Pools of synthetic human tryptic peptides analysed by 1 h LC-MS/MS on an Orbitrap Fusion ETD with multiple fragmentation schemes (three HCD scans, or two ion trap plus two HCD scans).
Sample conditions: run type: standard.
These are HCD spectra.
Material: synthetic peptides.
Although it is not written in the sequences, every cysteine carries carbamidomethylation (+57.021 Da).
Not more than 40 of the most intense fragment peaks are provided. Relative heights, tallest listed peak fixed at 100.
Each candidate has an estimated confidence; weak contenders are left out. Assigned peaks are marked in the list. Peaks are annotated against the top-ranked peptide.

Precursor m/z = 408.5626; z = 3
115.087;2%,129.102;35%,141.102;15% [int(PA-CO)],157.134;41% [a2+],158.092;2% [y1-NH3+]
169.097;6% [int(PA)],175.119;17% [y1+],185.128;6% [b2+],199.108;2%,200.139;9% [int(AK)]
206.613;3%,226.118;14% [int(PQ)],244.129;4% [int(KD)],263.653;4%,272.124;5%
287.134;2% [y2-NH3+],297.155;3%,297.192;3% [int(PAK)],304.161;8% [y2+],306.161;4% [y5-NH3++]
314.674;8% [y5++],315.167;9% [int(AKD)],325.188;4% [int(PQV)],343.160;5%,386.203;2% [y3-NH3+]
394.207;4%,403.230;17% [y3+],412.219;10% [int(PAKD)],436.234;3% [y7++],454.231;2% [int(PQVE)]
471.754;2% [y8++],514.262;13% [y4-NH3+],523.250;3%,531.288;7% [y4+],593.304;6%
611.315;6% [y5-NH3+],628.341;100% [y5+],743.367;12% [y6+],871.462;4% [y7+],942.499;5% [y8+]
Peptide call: ALPAKDPQVER (confident)
PTMs: none | Calculated mass: 1222.6670 Da | Mass error: -0.8 ppm | Residues whose order the peaks leave open: A1-L2